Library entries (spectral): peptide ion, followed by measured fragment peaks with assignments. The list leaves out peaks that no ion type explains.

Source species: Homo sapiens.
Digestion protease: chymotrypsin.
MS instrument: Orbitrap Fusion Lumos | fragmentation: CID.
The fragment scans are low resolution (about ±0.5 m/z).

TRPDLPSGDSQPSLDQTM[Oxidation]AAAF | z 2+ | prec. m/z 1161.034
(470.3, 308) = b4
(583.4, 299) = b5
(939.6, 593) = b9
(940.6, 348) = b9 M+1
(972.3, 233) = b18 2+
(998.7, 307) = a10 or b19-H2O 2+
(1007.8, 373) = b19 2+
(1026.6, 381) = b10
(1069.8, 999) = b21-H2O 2+
(1078.6, 859) = b21 2+
(1110.8, 462) = y21 2+
(1136.6, 241) = b11-H2O
(1154.6, 225) = b11
(1167.6, 574) = y11
(1168.6, 257) = y11 M+1
(1382.7, 199) = y13
(1451.8, 323) = b14
(1452.7, 200) = b14 M+1
(1566.8, 291) = b15
(1694.8, 209) = b16
(1695.8, 238) = b16 M+1
(1738.8, 302) = y17
ID confidence: very strong, 99%

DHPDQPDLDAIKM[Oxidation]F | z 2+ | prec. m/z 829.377
(253.2, 304) = b2
(313.2, 239) = y2
(441.4, 407) = y3
(442.3, 119) = y3 M+1
(465.3, 345) = b4
(554.3, 159) = y4
(593.3, 400) = b5
(594.4, 129) = b5 M+1
(625.5, 356) = y5
(703.5, 625) = y12 2+
(740.4, 220) = y6
(741.5, 121) = y6 M+1
(805.4, 341) = b7
(806.5, 228) = b7 M+1
(820.7, 999) = parent-H2O 2+
(853.5, 313) = y7
(854.5, 180) = y7 M+1
(918.5, 179) = b8
ID confidence: very strong, 99%

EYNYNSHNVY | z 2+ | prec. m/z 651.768
(265.3, 24) = a2
(293.3, 26) = b2
(389.3, 101) = b3-H2O
(532.4, 24) = y4
(561.7, 999) = b9 2+
(570.3, 36) = b4
(619.4, 84) = y5
(684.4, 18) = b5
(715.4, 25) = y6-H2O
(716.4, 33) = y6-NH3
(733.5, 130) = y6
(734.4, 49) = y6 M+1
(896.5, 72) = y7
(897.5, 33) = y7 M+1
(1004.5, 95) = b8-H2O
(1010.5, 109) = y8
(1011.5, 55) = y8 M+1
(1022.5, 34) = b8
(1023.5, 16) = b8 M+1
(1103.5, 458) = b9-H2O
(1104.5, 353) = b9-H2O M+1
(1121.5, 190) = b9
(1122.5, 113) = b9 M+1
ID confidence: very strong, 99%

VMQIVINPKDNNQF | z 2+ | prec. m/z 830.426
(472.4, 157) = b4
(571.4, 375) = b5
(667.4, 149) = b6-NH3
(684.4, 710) = b6
(685.5, 346) = b6 M+1
(715.6, 177) = y12 2+
(748.2, 999) = b13 2+
(798.5, 586) = b7
(799.5, 320) = b7 M+1
(862.5, 500) = y7
(863.5, 274) = y7 M+1
(959.5, 159) = y8-NH3
(976.5, 874) = y8
(977.6, 556) = y8 M+1
(1089.6, 441) = y9
(1090.6, 264) = y9 M+1
(1188.7, 227) = y10
ID confidence: very strong, 99%